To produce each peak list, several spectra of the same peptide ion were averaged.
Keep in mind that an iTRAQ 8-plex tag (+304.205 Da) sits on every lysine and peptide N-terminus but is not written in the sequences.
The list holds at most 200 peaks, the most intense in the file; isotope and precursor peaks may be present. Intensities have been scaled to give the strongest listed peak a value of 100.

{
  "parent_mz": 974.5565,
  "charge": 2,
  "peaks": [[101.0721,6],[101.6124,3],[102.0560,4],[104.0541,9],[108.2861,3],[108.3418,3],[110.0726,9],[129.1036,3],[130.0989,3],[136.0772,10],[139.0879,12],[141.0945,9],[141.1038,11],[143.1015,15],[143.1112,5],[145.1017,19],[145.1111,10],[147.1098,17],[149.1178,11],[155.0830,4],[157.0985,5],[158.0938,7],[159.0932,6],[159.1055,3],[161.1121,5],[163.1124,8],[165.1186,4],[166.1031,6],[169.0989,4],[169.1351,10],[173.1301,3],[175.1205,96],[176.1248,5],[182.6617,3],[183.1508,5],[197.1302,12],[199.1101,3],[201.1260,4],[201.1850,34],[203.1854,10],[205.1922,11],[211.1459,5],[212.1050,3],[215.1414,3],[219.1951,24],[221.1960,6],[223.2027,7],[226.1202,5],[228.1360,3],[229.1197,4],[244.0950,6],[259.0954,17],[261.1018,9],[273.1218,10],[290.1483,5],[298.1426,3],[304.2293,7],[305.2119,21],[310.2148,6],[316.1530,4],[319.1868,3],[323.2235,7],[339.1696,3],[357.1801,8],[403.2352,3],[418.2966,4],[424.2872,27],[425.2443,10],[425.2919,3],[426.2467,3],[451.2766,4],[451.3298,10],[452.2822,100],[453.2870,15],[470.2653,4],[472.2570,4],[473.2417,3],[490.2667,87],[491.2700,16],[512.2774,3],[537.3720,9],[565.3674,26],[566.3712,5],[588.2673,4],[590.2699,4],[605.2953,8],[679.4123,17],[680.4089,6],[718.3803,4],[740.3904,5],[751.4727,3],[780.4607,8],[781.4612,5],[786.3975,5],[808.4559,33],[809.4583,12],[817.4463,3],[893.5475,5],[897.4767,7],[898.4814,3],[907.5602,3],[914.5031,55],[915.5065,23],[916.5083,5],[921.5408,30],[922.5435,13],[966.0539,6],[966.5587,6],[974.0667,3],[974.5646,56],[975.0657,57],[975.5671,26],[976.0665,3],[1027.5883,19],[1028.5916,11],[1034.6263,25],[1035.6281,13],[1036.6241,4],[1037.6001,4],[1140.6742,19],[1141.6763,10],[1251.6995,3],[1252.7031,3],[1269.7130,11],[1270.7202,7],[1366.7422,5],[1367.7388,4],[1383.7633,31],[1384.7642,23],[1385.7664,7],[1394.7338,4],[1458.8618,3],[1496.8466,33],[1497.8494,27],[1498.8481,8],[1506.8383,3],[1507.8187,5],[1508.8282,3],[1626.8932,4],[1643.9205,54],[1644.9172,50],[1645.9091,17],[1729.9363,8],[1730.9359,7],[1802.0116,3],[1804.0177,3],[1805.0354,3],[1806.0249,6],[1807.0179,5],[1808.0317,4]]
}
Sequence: FINELLPVIDSLDR [99%]
Share of listed intensity explained: 67%; Cleavages seen: 13 of 13; Residues whose order the peaks leave open: none
Marked peaks: imm(E) at 102.06, y1-17 at 158.09, PV-28 internal at 169.14, SL-28 internal at 173.13, y1 at 175.12, y1 isotope at 176.12, LP-28 internal at 183.15, PV internal at 197.13, SL internal at 201.13, LP internal at 211.15, IN internal at 228.14, ID internal at 229.12, NE internal at 244.10, y2-17 at 273.12, y2 at 290.15, IDS-18 internal at 298.14, cleaved tag at 305.21, LPV internal at 310.21, IDS internal at 316.15, INE-18 internal at 339.17, INE internal at 357.18, y3 at 403.24, a1 at 424.29, PVID internal at 425.24, a1 isotope at 425.29, PVID internal isotope at 426.25, b1 at 452.28, b1 isotope at 453.29, INEL internal at 470.27, y4-18 at 472.26, y4-17 at 473.24, y4 at 490.27, y4 isotope at 491.27, PVIDS internal at 512.28, a2 at 537.37, b2 at 565.37, b2 isotope at 566.37, y5-17 at 588.27, y5 at 605.30, b3 at 679.41, b3 isotope at 680.41, y6 at 718.38, a4 at 780.46, a4 isotope at 781.46, b4 at 808.46, b4 isotope at 809.46, y7 at 817.45, a5 at 893.55, y8-17 at 897.48, y8-17 isotope at 898.48, y8 at 914.50, y8 isotope at 915.51, y8 2nd isotope at 916.51, b5 at 921.54, b5 isotope at 922.54, parent-17^2+ at 966.05, parent-17^2+ isotope at 966.56, parent^2+ at 974.56, parent^2+ isotope at 975.07, parent^2+ 2nd isotope at 975.57, parent^2+ 3rd isotope at 976.07, y9 at 1027.59, y9 isotope at 1028.59, b6 at 1034.63, b6 isotope at 1035.63, b6 2nd isotope at 1036.62, y10 at 1140.67, y10 isotope at 1141.68, y11-18 at 1251.70, y11-18 isotope at 1252.70, y11 at 1269.71, y11 isotope at 1270.72, y12-17 at 1366.74, y12-17 isotope at 1367.74, y12 at 1383.76, y12 isotope at 1384.76, y12 2nd isotope at 1385.77, b10 at 1458.86, y13 at 1496.85, y13 isotope at 1497.85, y13 2nd isotope at 1498.85

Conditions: The origin of the sample is Escherichia coli. MS/MS fragmentation: HCD.